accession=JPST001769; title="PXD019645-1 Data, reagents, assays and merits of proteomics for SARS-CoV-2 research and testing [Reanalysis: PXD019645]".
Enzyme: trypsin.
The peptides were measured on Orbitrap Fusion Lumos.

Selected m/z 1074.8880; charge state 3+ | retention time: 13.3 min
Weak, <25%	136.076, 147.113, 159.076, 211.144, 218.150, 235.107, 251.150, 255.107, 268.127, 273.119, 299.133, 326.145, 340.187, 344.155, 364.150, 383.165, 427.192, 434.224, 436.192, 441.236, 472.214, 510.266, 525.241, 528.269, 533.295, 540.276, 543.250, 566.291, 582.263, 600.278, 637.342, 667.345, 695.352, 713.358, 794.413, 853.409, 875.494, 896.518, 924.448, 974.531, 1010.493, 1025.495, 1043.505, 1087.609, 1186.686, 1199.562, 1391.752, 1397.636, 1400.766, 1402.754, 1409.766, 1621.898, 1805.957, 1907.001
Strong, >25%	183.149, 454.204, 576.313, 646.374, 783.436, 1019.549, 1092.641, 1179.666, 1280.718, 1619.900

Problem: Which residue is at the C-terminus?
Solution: Lysine, symbol K.

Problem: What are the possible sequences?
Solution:
- AGSGAGAAGLGTATSSVTGEPIETSPVIHLVTDAK (0.99)

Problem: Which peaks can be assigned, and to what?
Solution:
  1619.900 y15
  1092.641 y10
  783.436 y7
  454.204 b7-18
  1280.718 y12
  1179.666 y11
  646.374 y6
  183.149 PI-28 internal
  525.241 b8-18
  434.224 y4
  218.150 y2
  1409.766 y13
  340.187 EPI internal
  533.295 y5
  695.352 b10-18
  896.518 y8
  211.144 PI internal
  582.263 b9-18
  326.145 b5-18
  383.165 b6-18
  1805.957 y17
  472.214 b7
  344.155 b5
  713.358 b10
  853.409 b12-18
  1907.001 y18
  1025.495 b14-18
  1199.562 b16-18
  441.236 PIET internal
  159.076 GT internal
  147.113 y1
  255.107 b4-18
  1043.505 b14
  600.278 b9
  273.119 b4
  543.250 b8
  924.448 b13-18
  251.150 IH internal
  1391.752 y13-18
  528.269 PIETS internal

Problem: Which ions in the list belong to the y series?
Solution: y1, y2, y4, y5, y6, y7, y8, y10, y11, y12, y13, y15, y17 and y18.

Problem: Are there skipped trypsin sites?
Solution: It has none.